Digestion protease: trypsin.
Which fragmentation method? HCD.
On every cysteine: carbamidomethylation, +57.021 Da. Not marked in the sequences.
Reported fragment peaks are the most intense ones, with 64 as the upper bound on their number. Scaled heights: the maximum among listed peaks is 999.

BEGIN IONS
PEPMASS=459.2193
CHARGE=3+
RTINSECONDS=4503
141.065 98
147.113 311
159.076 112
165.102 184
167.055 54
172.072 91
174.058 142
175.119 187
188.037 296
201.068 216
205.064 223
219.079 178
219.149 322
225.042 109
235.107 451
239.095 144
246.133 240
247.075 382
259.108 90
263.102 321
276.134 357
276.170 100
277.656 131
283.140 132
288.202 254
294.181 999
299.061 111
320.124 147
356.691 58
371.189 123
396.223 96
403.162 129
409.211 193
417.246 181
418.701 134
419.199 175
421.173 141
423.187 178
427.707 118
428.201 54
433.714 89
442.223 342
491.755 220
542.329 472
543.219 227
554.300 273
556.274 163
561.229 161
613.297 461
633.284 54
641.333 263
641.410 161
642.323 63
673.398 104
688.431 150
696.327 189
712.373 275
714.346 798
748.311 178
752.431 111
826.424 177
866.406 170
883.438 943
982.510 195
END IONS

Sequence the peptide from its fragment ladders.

For the precursor at m/z 459.2193 in charge state 3+, the neutral mass is 1374.636 Da.

Reading from the C-terminal end, the y series starts at water plus a proton (19.018):
y1 175.119: +156.101 = R
y2 288.202: +113.083 = L/I
y3 417.246: +129.044 = E
y4 554.300: +137.054 = H
y5 641.333: +87.033 = S
y6 712.373: +71.040 = A
y7 826.424: +114.051 = N
y8 883.438: +57.014 = G
y9 982.510: +99.072 = V
From the end of the y ladder to the whole peptide (MH+): 393.13 = unidentified residues

That gives {393.13}VGNASHELR; these steps do not settle the rest. Leu and Ile weigh the same, so both are written L.

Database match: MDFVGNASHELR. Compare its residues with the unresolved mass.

MDF accounts for the 393.13 gap (calc. 393.136).
Peptide mass: 1374.635 Da (calculated).

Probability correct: 99%
Labelled peaks: 175.12: y1 | 219.08: a2 | 247.08: b2 | 277.66: y4^2 | 288.20: y2 | 356.69: y6^2 | 417.25: y3 | 433.71: y8-NH3^2 | 442.22: y8^2 | 491.76: y9^2 | 554.30: y4 | 641.33: y5 | 712.37: y6 | 826.42: y7 | 866.41: y8-NH3 | 883.44: y8 | 982.51: y9
Probable second peptide in the scan: GM(ox)TGFDFK [z=2] - 147.11: y1 | 205.06: b2 | 294.18: y2 | 409.21: y3 | 556.27: y4 | 613.30: y5 | 714.35: y6